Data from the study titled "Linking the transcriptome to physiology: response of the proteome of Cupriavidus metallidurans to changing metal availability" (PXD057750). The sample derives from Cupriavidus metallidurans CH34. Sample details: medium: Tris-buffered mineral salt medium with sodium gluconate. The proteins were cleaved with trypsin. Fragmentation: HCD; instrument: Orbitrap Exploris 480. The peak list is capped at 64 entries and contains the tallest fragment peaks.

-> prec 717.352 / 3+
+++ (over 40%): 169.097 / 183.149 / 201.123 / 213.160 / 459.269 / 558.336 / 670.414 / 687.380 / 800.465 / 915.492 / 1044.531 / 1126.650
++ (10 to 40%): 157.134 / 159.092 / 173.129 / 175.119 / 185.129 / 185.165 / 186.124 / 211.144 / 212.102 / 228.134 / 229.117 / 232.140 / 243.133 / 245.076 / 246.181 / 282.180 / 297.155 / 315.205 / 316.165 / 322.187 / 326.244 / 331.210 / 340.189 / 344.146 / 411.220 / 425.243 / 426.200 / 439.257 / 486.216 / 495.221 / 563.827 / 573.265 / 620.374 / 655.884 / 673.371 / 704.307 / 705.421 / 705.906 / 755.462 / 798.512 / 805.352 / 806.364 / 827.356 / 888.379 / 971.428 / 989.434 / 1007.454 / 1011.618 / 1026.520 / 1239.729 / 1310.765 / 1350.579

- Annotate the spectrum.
  y1 = 175.119 | y2 = 232.140 | int. PAQ = 297.155 | b3 = 316.165 | y3 = 331.210 | int. VED = 344.146 | int. PAQE = 426.200 | y4 = 459.269 | y5 = 558.336 | b5 = 573.265 | y6 = 687.380 | b6 = 704.307 | y7 = 800.465 | b7 = 805.352 | b8-H2O = 888.379 | y8 = 915.492 | b9-H2O = 989.434 | b9 = 1007.454 | y9-H2O = 1026.520 | y9 = 1044.531 | b12 = 1350.579

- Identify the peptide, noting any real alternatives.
  FPAQEMTTTVEDIEVQVGR
ID confidence: 0.99
Other possibilities: none in contention

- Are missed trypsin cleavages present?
  None present.